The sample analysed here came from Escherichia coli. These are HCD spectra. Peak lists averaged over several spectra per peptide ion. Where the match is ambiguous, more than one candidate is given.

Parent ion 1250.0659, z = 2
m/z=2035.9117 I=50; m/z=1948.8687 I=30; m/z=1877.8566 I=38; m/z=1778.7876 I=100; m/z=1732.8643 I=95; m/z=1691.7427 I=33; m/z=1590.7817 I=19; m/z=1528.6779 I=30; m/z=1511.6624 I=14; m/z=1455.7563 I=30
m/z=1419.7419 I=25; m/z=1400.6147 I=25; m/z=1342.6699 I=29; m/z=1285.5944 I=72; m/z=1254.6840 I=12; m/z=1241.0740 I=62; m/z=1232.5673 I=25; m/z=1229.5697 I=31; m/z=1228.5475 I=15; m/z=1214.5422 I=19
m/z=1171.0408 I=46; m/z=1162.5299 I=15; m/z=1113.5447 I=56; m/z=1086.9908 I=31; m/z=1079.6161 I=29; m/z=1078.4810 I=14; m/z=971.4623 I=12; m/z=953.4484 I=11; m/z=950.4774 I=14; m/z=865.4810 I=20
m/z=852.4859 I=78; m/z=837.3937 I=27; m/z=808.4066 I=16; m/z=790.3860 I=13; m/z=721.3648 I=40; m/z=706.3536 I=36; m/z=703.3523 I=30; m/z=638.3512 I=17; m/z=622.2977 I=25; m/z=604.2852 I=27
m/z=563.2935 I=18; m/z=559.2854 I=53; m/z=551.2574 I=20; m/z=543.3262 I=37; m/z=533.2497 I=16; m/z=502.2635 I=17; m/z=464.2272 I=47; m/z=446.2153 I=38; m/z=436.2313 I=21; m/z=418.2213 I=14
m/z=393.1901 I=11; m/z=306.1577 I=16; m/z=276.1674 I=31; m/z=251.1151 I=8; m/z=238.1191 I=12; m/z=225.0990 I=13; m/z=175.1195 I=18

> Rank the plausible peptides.
GTPAHSAVSYQDGDYLMFGPETR
P(correct): 0.99
Alternative assignments: none

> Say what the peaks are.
{"1778.7876": "y15", "1285.5944": "y11", "1241.0740": "precursor-H2O^2", "1113.5447": "y9", "559.2854": "y5", "2035.9117": "y18", "464.2272": "b5", "1171.0408": "y21^2", "721.3648": "b8", "446.2153": "b5-H2O", "1877.8566": "y16", "706.3536": "y6", "1691.7427": "y14", "276.1674": "y2", "1086.9908": "y19^2", "1948.8687": "y17", "1528.6779": "y13", "703.3523": "b8-H2O", "837.3937": "y7", "604.2852": "b7-H2O", "1400.6147": "y12", "622.2977": "b7", "436.2313": "a5", "551.2574": "b6", "1214.5422": "b12", "563.2935": "int. PAHSAV", "175.1195": "y1", "502.2635": "y4", "533.2497": "b6-H2O", "306.1577": "int. PAH", "1162.5299": "y21-NH3^2", "1078.4810": "y19-NH3^2", "1511.6624": "y13-NH3", "950.4774": "y8", "790.3860": "b9-H2O", "225.0990": "int. HS", "238.1191": "b3-H2O", "971.4623": "b10", "393.1901": "int. PAHS", "953.4484": "b10-H2O"}

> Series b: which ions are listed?
b5, b6, b7, b8, b10 and b12.

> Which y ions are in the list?
y1, y2, y4, y5, y6, y7, y8, y9, y11, y12, y13, y14, y15, y16, y17, y18, y19 and y21.